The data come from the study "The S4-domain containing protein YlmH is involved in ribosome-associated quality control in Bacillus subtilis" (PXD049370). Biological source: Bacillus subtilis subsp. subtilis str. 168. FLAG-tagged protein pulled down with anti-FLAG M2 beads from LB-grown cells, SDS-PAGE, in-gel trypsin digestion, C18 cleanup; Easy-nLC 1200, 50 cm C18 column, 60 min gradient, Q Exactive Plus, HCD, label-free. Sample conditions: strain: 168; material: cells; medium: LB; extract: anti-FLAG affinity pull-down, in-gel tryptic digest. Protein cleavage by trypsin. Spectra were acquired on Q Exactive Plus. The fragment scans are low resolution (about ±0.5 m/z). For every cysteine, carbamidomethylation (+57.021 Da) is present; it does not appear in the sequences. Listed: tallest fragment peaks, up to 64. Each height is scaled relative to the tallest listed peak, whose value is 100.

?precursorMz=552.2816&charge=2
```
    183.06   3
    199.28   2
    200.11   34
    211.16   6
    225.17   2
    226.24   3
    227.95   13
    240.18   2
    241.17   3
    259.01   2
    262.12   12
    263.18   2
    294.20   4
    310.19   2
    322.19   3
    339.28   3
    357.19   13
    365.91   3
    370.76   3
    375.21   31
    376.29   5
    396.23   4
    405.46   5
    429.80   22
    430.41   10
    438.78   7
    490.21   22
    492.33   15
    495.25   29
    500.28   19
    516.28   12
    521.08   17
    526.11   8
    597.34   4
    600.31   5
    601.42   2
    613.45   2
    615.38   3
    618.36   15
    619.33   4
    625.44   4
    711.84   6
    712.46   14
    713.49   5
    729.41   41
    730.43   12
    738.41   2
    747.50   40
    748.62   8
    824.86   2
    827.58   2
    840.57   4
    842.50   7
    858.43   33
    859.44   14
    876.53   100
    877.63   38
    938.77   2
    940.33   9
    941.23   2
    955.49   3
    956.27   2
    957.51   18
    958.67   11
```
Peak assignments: 200.11 a2, 211.16 b2-NH3, 262.12 y2, 339.28 b3-H2O, 357.19 b3, 375.21 y3, 376.29 y3 iso1, 429.80 y7-H2O++, 438.78 y7++, 490.21 y4, 495.25 y8++, 597.34 b5-NH3, 600.31 y5-H2O, 618.36 y5, 619.33 y5 iso1, 729.41 b6, 730.43 b6 iso1, 747.50 y6, 748.62 y6 iso1, 842.50 b7, 876.53 y7, 877.63 y7 iso1, 957.51 b8, 958.67 b8 iso1
Candidates, best first:
1. NIEEKDIDK [near certain]
Formula: C46H78N12O19; Calculated monoisotopic mass: 1102.5506 Da; Explained intensity: 66%; Protein match: Probable hydrolase YhcX (yhcX, P54608); Neutral mass: 1102.549 Da